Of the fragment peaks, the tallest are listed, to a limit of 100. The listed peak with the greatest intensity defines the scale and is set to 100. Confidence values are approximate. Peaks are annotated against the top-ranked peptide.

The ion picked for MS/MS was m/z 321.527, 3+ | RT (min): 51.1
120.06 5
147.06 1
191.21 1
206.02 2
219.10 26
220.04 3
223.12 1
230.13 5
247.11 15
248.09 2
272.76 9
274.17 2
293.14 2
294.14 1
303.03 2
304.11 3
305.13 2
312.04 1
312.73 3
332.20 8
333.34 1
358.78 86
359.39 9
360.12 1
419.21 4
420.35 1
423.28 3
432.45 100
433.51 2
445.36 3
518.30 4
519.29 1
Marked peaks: 332.20 -> y3 +GKK; 445.36 -> y4 +L; 272.76 -> y5++ +V; 358.78 -> y7++ +GD; 432.45 -> y8++ +F; 247.11 -> b2 +VF; 304.11 -> b3 +G; 419.21 -> b4 +D; 518.30 -> b5 +V; 423.28 -> y8-H2O++; 219.10 -> a2; 120.06 -> imm. F; 420.35 -> b4 isotope; 519.29 -> b5 isotope
Ranked matches:
#1 VFGDVLGKK (prob. 99%)
PTMs: none; Molecular formula: C45H75N11O12; Monoisotopic mass: 961.5597 Da; Cleavages seen: 6 of 8; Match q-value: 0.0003; Organism: Thermaerobacillus caldiproteolyticus; Residues the ladder does not order: G7-K9

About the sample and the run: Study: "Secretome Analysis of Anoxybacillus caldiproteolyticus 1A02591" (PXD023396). Sample from Thermaerobacillus caldiproteolyticus. Digestion: trypsin. Fragmentation: CID; instrument: LTQ Orbitrap Elite. MS2 resolution: low (0.5 m/z tolerance).